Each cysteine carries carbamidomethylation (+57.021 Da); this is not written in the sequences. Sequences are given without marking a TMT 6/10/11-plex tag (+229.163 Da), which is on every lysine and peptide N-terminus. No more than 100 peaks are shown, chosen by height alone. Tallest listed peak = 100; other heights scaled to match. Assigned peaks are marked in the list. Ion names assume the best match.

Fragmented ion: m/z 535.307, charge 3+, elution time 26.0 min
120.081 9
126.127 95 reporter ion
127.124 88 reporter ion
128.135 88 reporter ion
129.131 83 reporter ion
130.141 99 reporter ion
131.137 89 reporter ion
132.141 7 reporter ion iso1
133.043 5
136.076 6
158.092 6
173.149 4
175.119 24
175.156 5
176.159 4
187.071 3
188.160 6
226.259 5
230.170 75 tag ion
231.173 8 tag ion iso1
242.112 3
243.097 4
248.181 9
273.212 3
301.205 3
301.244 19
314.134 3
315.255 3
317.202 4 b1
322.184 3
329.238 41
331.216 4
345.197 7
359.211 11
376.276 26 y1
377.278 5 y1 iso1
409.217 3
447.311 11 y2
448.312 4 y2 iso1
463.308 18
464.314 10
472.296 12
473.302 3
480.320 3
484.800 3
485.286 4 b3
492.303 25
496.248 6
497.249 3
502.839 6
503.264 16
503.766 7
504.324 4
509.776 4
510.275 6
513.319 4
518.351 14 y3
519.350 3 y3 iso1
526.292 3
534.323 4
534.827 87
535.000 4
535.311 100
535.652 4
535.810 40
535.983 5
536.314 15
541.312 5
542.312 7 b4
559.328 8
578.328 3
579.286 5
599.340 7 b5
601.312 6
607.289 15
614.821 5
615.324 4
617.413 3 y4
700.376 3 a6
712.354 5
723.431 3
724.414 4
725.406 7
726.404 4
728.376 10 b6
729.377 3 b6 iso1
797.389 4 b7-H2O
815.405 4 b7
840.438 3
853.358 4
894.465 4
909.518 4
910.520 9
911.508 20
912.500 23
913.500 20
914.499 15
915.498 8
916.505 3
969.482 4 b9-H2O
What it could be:
1. SPAGGESATVAAK (very likely, 90%)
Chemical formula: C63[13C]8H120N16[15N]2O23
Theoretical neutral mass: 1602.8983 Da
Explained intensity: 49%
Bonds covered: 10 of 12
Protein: N-alpha-acetyltransferase 30 (NAA30, Q147X3)
Protein positions: 55-67
Organism: Homo sapiens
Stretches of unproven order: P2-A3, A8-T9

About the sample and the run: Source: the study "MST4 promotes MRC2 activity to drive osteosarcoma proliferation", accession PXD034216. The analysed material came from Homo sapiens. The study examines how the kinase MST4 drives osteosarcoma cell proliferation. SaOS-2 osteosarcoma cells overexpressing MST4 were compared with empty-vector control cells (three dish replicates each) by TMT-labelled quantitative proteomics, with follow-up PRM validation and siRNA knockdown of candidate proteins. Protein cleavage by trypsin. Instrument = Orbitrap Fusion; fragmentation = HCD.